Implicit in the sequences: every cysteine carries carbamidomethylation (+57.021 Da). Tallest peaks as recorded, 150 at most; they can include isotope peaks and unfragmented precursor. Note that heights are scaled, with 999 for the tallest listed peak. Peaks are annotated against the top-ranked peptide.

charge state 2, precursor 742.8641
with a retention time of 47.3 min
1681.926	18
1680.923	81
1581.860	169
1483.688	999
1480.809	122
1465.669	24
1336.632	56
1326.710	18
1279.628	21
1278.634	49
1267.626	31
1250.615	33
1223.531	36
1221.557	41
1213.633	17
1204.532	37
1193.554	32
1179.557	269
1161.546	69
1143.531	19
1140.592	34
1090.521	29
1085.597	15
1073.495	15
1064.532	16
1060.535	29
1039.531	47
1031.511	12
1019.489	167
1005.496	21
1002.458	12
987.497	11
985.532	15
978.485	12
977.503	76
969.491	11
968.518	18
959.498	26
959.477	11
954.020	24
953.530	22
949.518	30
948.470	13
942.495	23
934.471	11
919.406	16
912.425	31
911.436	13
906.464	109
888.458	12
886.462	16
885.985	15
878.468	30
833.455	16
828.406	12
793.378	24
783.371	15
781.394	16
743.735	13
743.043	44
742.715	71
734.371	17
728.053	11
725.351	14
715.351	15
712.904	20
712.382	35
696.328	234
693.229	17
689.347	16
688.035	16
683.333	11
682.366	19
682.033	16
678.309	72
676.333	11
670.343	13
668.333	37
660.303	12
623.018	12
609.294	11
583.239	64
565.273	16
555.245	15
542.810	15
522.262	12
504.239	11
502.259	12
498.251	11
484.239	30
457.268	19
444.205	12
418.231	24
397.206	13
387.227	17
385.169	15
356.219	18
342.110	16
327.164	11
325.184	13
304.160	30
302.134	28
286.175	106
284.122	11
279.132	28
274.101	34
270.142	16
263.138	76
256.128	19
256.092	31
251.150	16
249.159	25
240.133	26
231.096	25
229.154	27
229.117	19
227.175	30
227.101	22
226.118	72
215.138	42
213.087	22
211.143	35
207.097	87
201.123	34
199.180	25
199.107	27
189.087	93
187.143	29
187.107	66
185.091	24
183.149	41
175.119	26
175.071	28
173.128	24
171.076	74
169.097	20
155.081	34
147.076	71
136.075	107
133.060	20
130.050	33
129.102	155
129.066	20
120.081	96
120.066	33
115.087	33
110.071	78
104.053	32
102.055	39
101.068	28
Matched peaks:
120.066	y1 +T
207.097	y2 +S
1039.531	y10
175.071	b2 +SS
583.239	b6
696.328	b7 +L
793.378	b8 +P
906.464	b9 +I
977.503	b10 +A
1064.532	b11 +S
1179.557	b12 +D
1278.634	b13 +V
683.333	b14++ +S
102.055	y1-H2O
189.087	y2-H2O
678.309	b7-H2O
888.458	b9-H2O
959.498	b10-H2O
1161.546	b12-H2O
147.076	a2
668.333	a7
878.468	a9
256.092	int(ASD-H2O)
274.101	int(ASD)
284.122	int(SDV-H2O)
302.134	int(SDV)
484.239	int(PIASD)
110.071	imm. H
1279.628	b13 iso1
Hits:
1) SSGDVHLPIASDVST (99%)
Modifications: none; Chemical formula: C62H101N17O25; Bond coverage: 11 of 14; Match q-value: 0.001; Measured neutral mass: 1483.714 Da

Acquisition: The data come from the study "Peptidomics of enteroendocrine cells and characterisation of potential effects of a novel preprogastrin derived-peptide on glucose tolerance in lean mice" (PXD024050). Biological source: Mus musculus. The workflow contained no protease digestion step. MS instrument: Q Exactive.